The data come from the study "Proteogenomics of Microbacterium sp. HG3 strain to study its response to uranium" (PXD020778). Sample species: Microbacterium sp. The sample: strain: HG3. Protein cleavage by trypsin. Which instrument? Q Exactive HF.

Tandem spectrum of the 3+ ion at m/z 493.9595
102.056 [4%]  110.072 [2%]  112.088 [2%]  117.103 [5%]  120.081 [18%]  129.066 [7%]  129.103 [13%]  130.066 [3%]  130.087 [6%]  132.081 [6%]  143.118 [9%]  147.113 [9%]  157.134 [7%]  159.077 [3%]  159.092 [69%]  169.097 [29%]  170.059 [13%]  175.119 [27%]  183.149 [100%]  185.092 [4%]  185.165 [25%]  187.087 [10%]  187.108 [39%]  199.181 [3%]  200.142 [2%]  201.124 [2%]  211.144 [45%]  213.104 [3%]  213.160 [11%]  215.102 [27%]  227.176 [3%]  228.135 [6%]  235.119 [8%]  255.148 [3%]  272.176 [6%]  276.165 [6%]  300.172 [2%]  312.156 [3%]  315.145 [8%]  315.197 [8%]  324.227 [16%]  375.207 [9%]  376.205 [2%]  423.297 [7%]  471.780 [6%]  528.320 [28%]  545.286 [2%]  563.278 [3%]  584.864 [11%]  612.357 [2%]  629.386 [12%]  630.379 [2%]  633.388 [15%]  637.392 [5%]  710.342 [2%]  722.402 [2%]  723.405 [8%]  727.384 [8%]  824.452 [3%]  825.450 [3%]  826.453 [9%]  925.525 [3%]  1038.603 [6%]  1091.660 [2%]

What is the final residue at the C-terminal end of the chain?
Arginine, i.e. R.

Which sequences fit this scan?
1. VDPILVVDAVQRR, probability 99%

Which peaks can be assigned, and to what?
a2 (187.11), y9++ (528.32), b2 (215.10), y1 (175.12), int. PIL (324.23), y11++ (633.39), y5 (629.39), y10++ (584.86), y7-NH3 (826.45), y6-NH3 (727.38), y5++ (315.20), int. PILV (423.30), y8++ (471.78), y9-NH3 (1038.60), b6 (637.39), b3 (312.16), y8-NH3 (925.53), R-NH3 immonium (112.09), y5-NH3 (612.36)